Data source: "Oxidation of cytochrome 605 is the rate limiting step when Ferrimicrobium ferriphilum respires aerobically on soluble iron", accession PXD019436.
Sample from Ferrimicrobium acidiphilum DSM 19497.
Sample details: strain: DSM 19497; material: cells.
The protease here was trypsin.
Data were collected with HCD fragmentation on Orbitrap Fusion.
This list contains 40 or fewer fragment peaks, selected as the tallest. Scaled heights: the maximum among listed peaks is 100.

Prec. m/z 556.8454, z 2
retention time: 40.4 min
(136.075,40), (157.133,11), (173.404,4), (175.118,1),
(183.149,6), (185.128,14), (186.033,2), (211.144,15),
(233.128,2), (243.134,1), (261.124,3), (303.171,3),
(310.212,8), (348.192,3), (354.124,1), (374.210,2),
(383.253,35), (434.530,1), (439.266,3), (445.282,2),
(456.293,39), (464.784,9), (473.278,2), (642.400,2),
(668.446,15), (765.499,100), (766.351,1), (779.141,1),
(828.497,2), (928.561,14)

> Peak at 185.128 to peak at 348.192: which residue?
The spacing comes out at 163.064. That corresponds to tyrosine (Y), residue mass 163.063.

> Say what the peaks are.
y_1: 175.118
y_4: 456.293
y_6: 668.446
y_7: 765.499
y_7^2: 383.253
y_8: 928.561
y_8^2: 464.784
b_2: 185.128
b_3: 348.192
y_4-NH3: 439.266
a_2: 157.133
internal PL-CO: 183.149
internal PL: 211.144
internal YP-CO: 233.128
internal YP: 261.124
internal PLV: 310.212
internal LYP: 374.210
internal YPLV: 473.278
Y immonium: 136.075

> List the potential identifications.
ALYPLVPIAR 0.99